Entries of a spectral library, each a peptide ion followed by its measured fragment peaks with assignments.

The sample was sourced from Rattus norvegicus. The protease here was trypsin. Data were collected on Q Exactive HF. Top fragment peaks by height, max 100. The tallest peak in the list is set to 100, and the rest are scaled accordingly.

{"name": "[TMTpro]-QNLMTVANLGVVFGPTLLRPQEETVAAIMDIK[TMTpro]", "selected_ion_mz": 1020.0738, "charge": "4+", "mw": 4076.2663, "peaks": {"1289.72": [100, "b9"], "204.09": 94, "451.32": [80, "y1"], "973.55": [73, "b6-H2O"], "138.05": 71, "1062.59": [69, "b7"], "2329.32": [64, "b19"], "274.09": 64, "810.47": [61, "y4"], "2533.40": [60, "y20"], "1346.74": [56, "b10"], "991.56": [55, "b6"], "892.49": [54, "b5"], "2386.33": [52, "y19"], "679.43": [48, "y3"], "874.48": [45, "b5-H2O"], "950.53": 44, "564.40": [43, "y2"], "2788.56": [40, "y23"], "791.44": [40, "b4"], "2632.47": [40, "y21"], "1176.63": [39, "b8"], "366.14": 35, "1445.81": [29, "b11"], "168.07": 28, "4076.91": 28, "1329.72": [27, "b10-NH3"], "1172.65": 25, "660.40": [24, "b3"], "186.08": 21, "1285.73": 21, "292.10": 18, "689.41": 18, "1208.63": 17, "976.53": 16, "1190.66": 16, "1225.64": 15, "348.26": 14, "1468.78": 14, "1544.88": [14, "b12"], "121.03": 13, "1337.67": 13, "1539.82": 13, "167.03": 12, "1400.79": 12, "837.44": 11, "924.51": 11, "636.40": 10, "2375.13": 10, "2172.05": 10, "120.08": [10, "F immonium"], "958.52": 10, "2913.58": [10, "b24"], "1463.78": 10, "923.55": [10, "y5"], "305.21": [9, "intact tag"], "565.36": 9, "1303.75": 9, "1355.68": 9, "994.60": [9, "y6"], "1097.56": 9, "1428.78": [9, "b11-NH3"], "136.08": 9, "197.04": 9, "1010.55": 9, "285.16": [8, "internal VAN"], "2731.54": [8, "y22"], "547.32": [8, "b2"], "298.17": 8, "3083.68": [7, "b26"], "1450.76": 7, "3154.72": [7, "b27"], "144.07": 7, "746.44": 7, "825.45": 7, "824.45": 7, "1527.85": [7, "b12-NH3"], "2811.52": 7, "495.18": 7, "1154.64": 7, "576.33": 7, "230.17": 6, "1610.86": 6, "2041.10": 6, "256.08": 6, "179.03": 6, "1260.62": 6, "388.29": 6, "1071.60": 6, "1822.93": 6, "1418.69": 6, "996.51": 6, "1222.64": 6, "1089.61": 6, "1407.77": 6, "233.18": 6, "1369.71": 6, "704.27": 5, "707.44": 5, "228.13": [5, "internal NL"]}}
Assignment confidence: near certain

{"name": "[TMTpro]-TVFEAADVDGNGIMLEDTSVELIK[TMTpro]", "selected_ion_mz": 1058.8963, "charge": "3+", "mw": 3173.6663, "peaks": {"1480.72": [100, "b12"], "451.32": [45, "y1"], "1038.54": [38, "b7"], "806.53": [29, "y4"], "564.40": [28, "y2"], "1137.61": [26, "b8"], "852.48": [25, "b5"], "923.51": [23, "b6"], "781.44": [23, "b4"], "677.49": [18, "y3"], "1462.71": [16, "b12-H2O"], "1252.64": [16, "b9"], "1593.81": [14, "b13"], "905.60": [10, "y5"], "652.40": [10, "b3"], "992.63": [9, "y6"], "1547.79": 8, "505.33": [8, "b2"], "1423.70": [7, "b11"], "1337.75": [7, "y9"], "1208.70": [7, "y8"], "1581.87": [6, "y11"], "1575.79": [6, "b13-H2O"], "1093.68": [6, "y7"], "1309.66": [6, "b10"], "1724.85": [5, "b14"], "1450.83": [4, "y10"], "788.52": [4, "y4-H2O"], "406.26": [4, "b1"], "412.18": 4, "344.12": [3, "internal DGNG"], "1706.83": [3, "b14-H2O"], "217.14": [3, "internal IM-CO"], "305.21": [3, "intact tag"], "245.13": [2, "internal IM"], "258.11": [2, "internal AAD"], "626.28": 2, "1565.81": [2, "a13"], "558.22": 2, "230.17": 2, "243.13": [2, "internal LE"], "489.20": [2, "internal MLED"], "374.17": [2, "internal MLE"], "1319.74": [2, "y9-H2O"], "297.16": 2, "1530.78": 2, "229.09": [2, "internal GNG"], "358.16": [2, "internal LED"], "1405.69": [2, "b11-H2O"], "1020.53": [2, "b7-H2O"], "443.19": 2, "1378.68": 1, "1109.61": [1, "a8"], "388.29": 1, "328.11": 1, "450.32": 1, "590.25": 1, "1837.93": [1, "b15"], "784.44": 1, "233.18": 1, "1819.92": [1, "b15-H2O"], "217.08": [1, "internal DT"], "815.53": 1, "385.17": 1, "514.21": 1, "286.10": 1, "172.07": [1, "internal GN"], "187.11": [1, "internal SV"], "905.51": [1, "b6-H2O"], "753.45": [1, "a4"], "1190.69": [1, "y8-H2O"], "774.35": 1, "697.31": 1, "387.15": [1, "internal EAAD"], "834.47": [1, "b5-H2O"], "459.21": [1, "internal LEDT"], "756.34": 1, "1444.69": 1, "629.25": 1, "824.48": [1, "a5"]}}
Assignment confidence: near certain

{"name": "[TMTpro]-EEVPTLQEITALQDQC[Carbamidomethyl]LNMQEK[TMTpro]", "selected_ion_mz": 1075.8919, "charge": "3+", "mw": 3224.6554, "peaks": {"662.37": [100, "b3"], "1230.65": [61, "b8"], "973.55": [49, "b6"], "860.47": [38, "b5"], "1101.61": [32, "b7"], "953.50": [28, "y5"], "451.32": [25, "y1"], "955.54": [25, "b6-H2O"], "708.42": [23, "y3"], "580.36": [21, "y2"], "839.46": [19, "y4"], "842.46": [18, "b5-H2O"], "563.30": [18, "b2"], "1444.79": [17, "b10"], "1066.59": [17, "y6"], "1343.74": [15, "b9"], "1226.62": [14, "y7"], "1469.70": [14, "y9"], "1426.77": [13, "b10-H2O"], "556.26": 13, "440.25": [12, "internal PTLQ"], "569.29": [12, "internal PTLQE"], "258.11": [12, "internal QE"], "1497.81": [11, "b11-H2O"], "691.40": [11, "y3-NH3"], "427.22": [10, "internal EVPT"], "314.13": 9, "1597.76": [8, "y10"], "242.15": [8, "internal LQ"], "634.37": [8, "a3"], "1515.82": [7, "b11"], "305.21": [7, "intact tag"], "1580.74": [7, "y10-NH3"], "388.29": 7, "1354.68": [7, "y8"], "371.19": [6, "internal LQE"], "1337.65": [6, "y8-NH3"], "138.05": 6, "765.41": 5, "1710.85": [5, "y11"], "805.49": 5, "326.17": [5, "internal EVP"], "308.16": [5, "internal EVP-H2O"], "1628.91": [5, "b12"], "434.26": [5, "b1"], "744.46": 4, "661.37": 4, "936.48": [4, "y5-NH3"], "204.09": 4, "454.23": 4, "1083.60": [4, "b7-H2O"], "945.56": [4, "a6"], "719.32": 4, "1452.68": [4, "y9-NH3"], "197.13": [4, "internal VP"], "323.22": 3, "230.17": 3, "562.35": [3, "y2-H2O"], "1017.57": 3, "645.39": 3, "244.09": [3, "internal QD"], "1209.60": [3, "y7-NH3"], "215.14": [3, "internal TL"], "372.15": [3, "internal QDQ"], "2087.15": 3, "1049.56": [3, "y6-NH3"], "288.20": 3, "1212.64": [3, "b8-H2O"], "213.09": 3, "682.38": [3, "internal PTLQEI"], "199.11": [3, "internal PT"], "437.20": 3, "759.42": [3, "b4"], "991.59": 3, "201.09": 3, "690.41": [2, "y3-H2O"], "185.09": 2, "1202.66": [2, "a8"], "233.18": 2, "348.26": 2, "181.10": [2, "internal PT-H2O"], "436.22": 2, "1116.64": 2, "873.32": 2, "789.41": 2, "175.12": 2, "672.37": 2, "1212.63": 2, "1882.93": [2, "y13"], "783.42": 2, "243.13": [2, "internal EI"], "1781.87": [2, "y12"], "1408.75": 2, "832.47": [2, "a5"], "274.09": 2, "816.44": 2, "929.53": 2, "1003.55": 2, "354.16": 2, "388.16": [2, "internal C[Carbamidomethyl]LN"]}}
Assignment confidence: near certain

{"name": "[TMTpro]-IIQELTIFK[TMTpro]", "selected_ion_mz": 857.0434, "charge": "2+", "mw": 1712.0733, "peaks": {"1713.08": [100, "p"], "418.30": [57, "b1"], "1555.96": 51, "1551.94": 47, "598.39": [42, "y2"], "788.48": [41, "b4"], "1002.62": [34, "b6"], "901.57": [31, "b5"], "451.32": [31, "y1"], "531.38": [29, "b2"], "812.52": [27, "y4"], "390.30": [24, "a1"], "305.21": [22, "intact tag"], "659.44": [21, "b3"], "711.47": [20, "y3"], "984.60": [20, "b6-H2O"], "1097.69": [20, "b7-H2O"], "1295.79": [19, "y8"], "925.60": [17, "y5"], "1182.71": [14, "y7"], "1054.65": [13, "y6"], "1115.70": [13, "b7"], "230.17": 11, "1262.77": [10, "b8"], "233.18": 9, "120.08": [6, "F immonium"], "1537.94": 6, "760.49": [6, "a4"], "1533.93": 6, "388.29": 6, "958.58": 6, "110.07": 5, "1165.68": [5, "y7-NH3"], "1408.87": 4, "232.18": 4, "371.19": [4, "internal IQE"], "136.08": 4, "873.58": [4, "a5"], "1696.06": 3, "848.04": [3, "p-H2O 2+"], "1483.92": 3, "1480.91": 3, "764.37": 3, "1164.70": [3, "y7-H2O"], "567.31": 3, "974.62": [3, "a6"], "503.39": [3, "a2"], "631.45": [3, "a3"], "348.26": 3, "175.12": 2, "454.23": 2, "1087.71": [2, "a7"], "323.22": 2, "242.15": [2, "internal IQ"], "1071.67": 2, "417.29": 2, "1138.66": 2, "1036.64": [2, "y6-H2O"], "481.31": 2, "439.26": 2, "2183.00": 2, "937.54": 2, "1629.87": 2, "827.48": 2, "1551.67": 2, "680.40": 2, "824.47": 2, "845.49": 2, "179.17": 2, "1017.52": 2, "1134.65": 2, "585.32": 2, "1234.77": [2, "a8"], "441.26": 2, "484.28": [2, "internal IQEL"], "597.39": 2, "842.48": 2, "248.19": 2, "1555.68": 2, "940.56": 2, "304.23": 2, "813.43": 2, "652.38": 1, "472.24": [1, "internal QELT"], "258.11": [1, "internal QE"], "849.46": 1, "215.14": [1, "internal LT"], "326.17": 1, "1102.63": 1, "159.09": 1, "794.51": [1, "y4-H2O"], "169.13": 1, "187.14": [1, "internal LT-CO"], "1327.80": 1, "450.32": 1, "548.41": 1, "175.16": 1, "530.38": 1, "955.56": 1, "1277.78": [1, "y8-H2O"]}}
Assignment confidence: near certain